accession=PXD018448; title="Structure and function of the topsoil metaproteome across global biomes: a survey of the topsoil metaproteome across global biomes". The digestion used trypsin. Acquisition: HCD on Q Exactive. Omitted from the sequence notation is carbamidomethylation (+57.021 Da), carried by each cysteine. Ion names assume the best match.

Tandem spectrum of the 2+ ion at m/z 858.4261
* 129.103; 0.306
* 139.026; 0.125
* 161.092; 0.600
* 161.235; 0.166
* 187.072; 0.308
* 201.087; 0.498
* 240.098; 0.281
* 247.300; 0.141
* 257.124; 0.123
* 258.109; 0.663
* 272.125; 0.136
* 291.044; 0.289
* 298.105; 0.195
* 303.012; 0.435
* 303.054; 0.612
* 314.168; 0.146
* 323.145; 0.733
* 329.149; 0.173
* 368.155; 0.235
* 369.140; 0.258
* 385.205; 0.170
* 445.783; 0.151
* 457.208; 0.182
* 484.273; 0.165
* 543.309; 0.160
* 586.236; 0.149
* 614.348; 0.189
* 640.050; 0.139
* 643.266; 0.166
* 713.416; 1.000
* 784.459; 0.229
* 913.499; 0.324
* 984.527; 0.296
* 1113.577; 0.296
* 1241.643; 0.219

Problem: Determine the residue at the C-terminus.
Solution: A (alanine).

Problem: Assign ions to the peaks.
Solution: 161.092 y2 +AA, 543.309 b5, 614.348 b6 +A, 713.416 b7 +V, 784.459 b8 +A, 913.499 b9 +E, 984.527 b10 +A, 1113.577 b11 +E, 1241.643 b12 +Q, 272.125 y3-H2O, 329.149 y4-H2O, 457.208 y5-H2O, 586.236 y6-NH3, 240.098 internal GEA-H2O, 258.109 internal GEA, 314.168 internal LEA, 385.205 internal LEAA

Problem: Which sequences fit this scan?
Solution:
1) TKLEAAVAEAEQQGEAA: 0.99

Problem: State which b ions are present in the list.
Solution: b5, b6, b7, b8, b9, b10, b11 and b12.

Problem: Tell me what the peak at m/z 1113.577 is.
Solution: m/z 1113.577, ion b11, the first 11 residues (TKLEAAVAEAE), charge 1+.

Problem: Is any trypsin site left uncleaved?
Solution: The missed-cleavage count is 1, with no cut after K2.